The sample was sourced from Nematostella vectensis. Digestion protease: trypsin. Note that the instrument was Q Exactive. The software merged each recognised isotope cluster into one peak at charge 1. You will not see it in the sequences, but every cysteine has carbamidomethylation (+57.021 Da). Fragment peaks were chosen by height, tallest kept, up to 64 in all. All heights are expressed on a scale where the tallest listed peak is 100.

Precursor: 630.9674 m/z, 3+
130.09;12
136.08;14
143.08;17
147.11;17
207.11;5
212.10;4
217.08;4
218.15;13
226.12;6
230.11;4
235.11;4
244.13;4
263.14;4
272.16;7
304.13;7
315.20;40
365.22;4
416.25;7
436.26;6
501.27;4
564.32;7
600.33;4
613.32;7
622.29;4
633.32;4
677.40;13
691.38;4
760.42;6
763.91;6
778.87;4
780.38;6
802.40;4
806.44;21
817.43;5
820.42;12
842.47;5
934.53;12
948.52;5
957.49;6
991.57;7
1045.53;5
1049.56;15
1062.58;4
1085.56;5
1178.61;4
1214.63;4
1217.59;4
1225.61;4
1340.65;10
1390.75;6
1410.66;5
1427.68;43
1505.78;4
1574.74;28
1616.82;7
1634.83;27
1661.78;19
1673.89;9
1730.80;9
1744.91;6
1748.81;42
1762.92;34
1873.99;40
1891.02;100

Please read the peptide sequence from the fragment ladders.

The precursor ion at m/z 630.9674 carries charge 3+, so its neutral mass is 1889.880 Da.

y series, C-terminal residue first, counted from water plus a proton (19.018):
y1 147.11: +128.09 = K
y2 218.15: +71.04 = A
y3 315.20: +97.05 = P
y4 416.25: +101.05 = T
y6 691.38: +275.13 = a gap that could be F + Q, or K + M(+15.99)
y7 820.42: +129.04 = E
y8 948.52: +128.10 = K
y10 1225.61: +277.09 = a gap that could be N + Y
y11 1340.65: +115.04 = D
y12 1427.68: +87.03 = S
y13 1574.74: +147.06 = F
y14 1661.78: +87.04 = S
y15 1748.81: +87.03 = S
Last y -> MH+ (whole peptide): 142.08 = a gap consistent with A + A

Starting from a proton (1.007), the b series reads from the N-terminus:
b2 143.08: +142.07 = a gap consistent with A + A
b3 230.11: +87.03 = S

From these steps alone: [142.07]SSFSD[277.09]KE[275.13]TPAK.

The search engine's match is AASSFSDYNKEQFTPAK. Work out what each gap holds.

142.07 Da is AA, whose residues add up to 142.074.
277.09 Da is YN, whose residues add up to 277.106.
275.13 Da is QF, whose residues add up to 275.127.
The peptide's calculated mass is 1889.880 Da.

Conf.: 99%
Fragment annotation:
130.09 → y1-NH3
136.08 → imm Y
143.08 → b2
147.11 → y1
207.11 → internal-SF-CO
212.10 → b3-H2O
218.15 → y2
230.11 → b3
235.11 → internal-SF
315.20 → y3
416.25 → y4
613.32 → y10++
691.38 → y6
778.87 → y13-H2O++
802.40 → y7-H2O
820.42 → y7
948.52 → y8
1045.53 → y9-NH3
1225.61 → y10
1340.65 → y11
1410.66 → y12-NH3
1427.68 → y12
1574.74 → y13
1661.78 → y14
1730.80 → y15-H2O
1748.81 → y15